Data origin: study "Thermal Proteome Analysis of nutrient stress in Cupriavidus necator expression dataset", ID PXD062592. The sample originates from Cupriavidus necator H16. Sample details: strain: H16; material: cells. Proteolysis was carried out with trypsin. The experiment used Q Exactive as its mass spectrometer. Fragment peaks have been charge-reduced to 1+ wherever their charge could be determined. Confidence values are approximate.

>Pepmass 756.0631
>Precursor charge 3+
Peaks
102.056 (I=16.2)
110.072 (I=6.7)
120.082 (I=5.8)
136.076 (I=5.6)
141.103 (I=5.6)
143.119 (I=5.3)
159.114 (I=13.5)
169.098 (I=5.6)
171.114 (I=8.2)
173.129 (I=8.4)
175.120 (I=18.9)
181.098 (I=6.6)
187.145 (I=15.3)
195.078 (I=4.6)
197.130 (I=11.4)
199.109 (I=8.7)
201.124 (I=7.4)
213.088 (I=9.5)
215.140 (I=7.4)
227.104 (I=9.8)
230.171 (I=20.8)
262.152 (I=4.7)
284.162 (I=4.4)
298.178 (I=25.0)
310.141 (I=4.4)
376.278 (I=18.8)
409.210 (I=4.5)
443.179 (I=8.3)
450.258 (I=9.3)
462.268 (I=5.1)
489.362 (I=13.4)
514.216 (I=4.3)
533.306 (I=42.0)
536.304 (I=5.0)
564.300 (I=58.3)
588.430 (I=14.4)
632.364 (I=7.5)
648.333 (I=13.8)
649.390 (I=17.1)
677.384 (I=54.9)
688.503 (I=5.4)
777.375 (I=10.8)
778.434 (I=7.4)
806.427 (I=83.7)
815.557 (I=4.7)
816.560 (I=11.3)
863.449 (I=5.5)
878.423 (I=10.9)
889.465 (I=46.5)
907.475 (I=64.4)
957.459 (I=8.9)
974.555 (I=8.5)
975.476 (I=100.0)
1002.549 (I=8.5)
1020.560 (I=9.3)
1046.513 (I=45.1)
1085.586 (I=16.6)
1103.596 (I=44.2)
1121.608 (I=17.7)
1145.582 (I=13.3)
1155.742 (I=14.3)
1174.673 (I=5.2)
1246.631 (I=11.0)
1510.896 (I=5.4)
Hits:
1. (+229.16)-GYNIETLTVAPTEDASLSR: 0.99
PTMs: a TMT 6/10/11-plex tag on the N-terminus
Theoretical neutral mass: 2265.1691 Da
Mass error: -0.7 ppm
Share of listed intensity explained: 80%
Protein: Acetolactate synthase small subunit (ilvH, Q0KCU3)
Organism: Cupriavidus necator
Residues the ladder does not order: G1-Y2, S16-L17
Peak assignments:
  975.476 y9
  806.427 b5
  907.475 b6
  564.300 b3
  677.384 b4
  889.465 b6-H2O
  1046.513 y10
  1103.596 b8-H2O
  533.306 y5
  230.171 whole tag
  175.120 y1
  1121.608 b8
  649.390 a4
  102.056 imm(E)
  187.145 int. TL-CO
  648.333 y6
  1145.582 y11
  197.130 int. TL-H2O
  1246.631 y12
  878.423 y8
  777.375 y7
  450.258 b2
  1020.560 b7
  957.459 y9-H2O
  199.109 int. PT
  1002.549 b7-H2O
  173.129 int. TV-CO
  443.179 int. PTED
  171.114 int. VA
  201.124 int. TV
  778.434 a5
  215.140 int. TL
  181.098 int. PT-H2O
  136.076 imm(Y)
  169.098 int. AP
  141.103 int. AP-CO
  143.119 int. VA-CO
  462.268 y4
  536.304 a3
  262.152 y2
  514.216 int. PTEDA